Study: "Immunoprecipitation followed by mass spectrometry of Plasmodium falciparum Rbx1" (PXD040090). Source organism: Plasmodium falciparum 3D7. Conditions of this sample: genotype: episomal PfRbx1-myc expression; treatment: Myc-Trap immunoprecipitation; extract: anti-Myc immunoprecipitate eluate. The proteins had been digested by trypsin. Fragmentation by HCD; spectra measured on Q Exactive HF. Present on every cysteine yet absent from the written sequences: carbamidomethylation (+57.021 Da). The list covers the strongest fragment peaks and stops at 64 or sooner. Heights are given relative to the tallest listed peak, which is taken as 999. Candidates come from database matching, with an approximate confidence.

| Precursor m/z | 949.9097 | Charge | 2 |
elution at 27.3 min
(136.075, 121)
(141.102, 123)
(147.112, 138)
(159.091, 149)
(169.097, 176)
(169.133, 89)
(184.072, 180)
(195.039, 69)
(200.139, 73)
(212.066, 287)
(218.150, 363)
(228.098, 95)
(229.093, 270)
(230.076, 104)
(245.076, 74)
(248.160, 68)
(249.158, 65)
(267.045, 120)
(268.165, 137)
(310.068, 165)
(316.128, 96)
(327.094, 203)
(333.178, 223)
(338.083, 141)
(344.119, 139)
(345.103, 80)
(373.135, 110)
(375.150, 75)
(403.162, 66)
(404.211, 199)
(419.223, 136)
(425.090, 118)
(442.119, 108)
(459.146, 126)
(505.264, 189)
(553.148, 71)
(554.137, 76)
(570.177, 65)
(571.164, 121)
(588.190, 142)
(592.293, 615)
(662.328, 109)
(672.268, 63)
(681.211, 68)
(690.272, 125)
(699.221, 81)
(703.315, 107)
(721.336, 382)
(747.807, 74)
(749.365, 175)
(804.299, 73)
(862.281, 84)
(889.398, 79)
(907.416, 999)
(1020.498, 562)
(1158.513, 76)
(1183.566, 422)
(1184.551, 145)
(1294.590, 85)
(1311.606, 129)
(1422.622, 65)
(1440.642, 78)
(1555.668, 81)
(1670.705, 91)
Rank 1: NNDDEQYIWESTADAK (0.99)
Chemical formula: C80H115N21O33
Theoretical neutral mass: 1897.7966 Da
Share of listed intensity explained: 72%
Cleavages seen: 14 of 15
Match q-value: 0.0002
Measured neutral mass: 1897.805 Da
Fragment annotation: 136.075 (imm Y) | 147.112 (y1) | 159.091 (imm W) | 200.139 (y2-H2O) | 212.066 (b2-NH3) | 218.150 (y2) | 229.093 (b2) | 230.076 (int. ND) | 245.076 (int. DE) | 316.128 (a3) | 327.094 (b3-NH3) | 333.178 (y3) | 344.119 (b3) | 345.103 (int. NDD) | 373.135 (int. DEQ) | 375.150 (int. STAD) | 403.162 (int. WES) | 404.211 (y4) | 442.119 (b4-NH3) | 459.146 (b4) | 505.264 (y5) | 570.177 (b5-H2O) | 571.164 (b5-NH3) | 588.190 (b5) | 592.293 (y6) | 699.221 (b6-NH3) | 703.315 (y7-H2O) | 721.336 (y7) | 862.281 (b7-NH3) | 889.398 (y8-H2O) | 907.416 (y8) | 1020.498 (y9) | 1183.566 (y10) | 1294.590 (y11-NH3) | 1311.606 (y11) | 1440.642 (y12) | 1555.668 (y13) | 1670.705 (y14)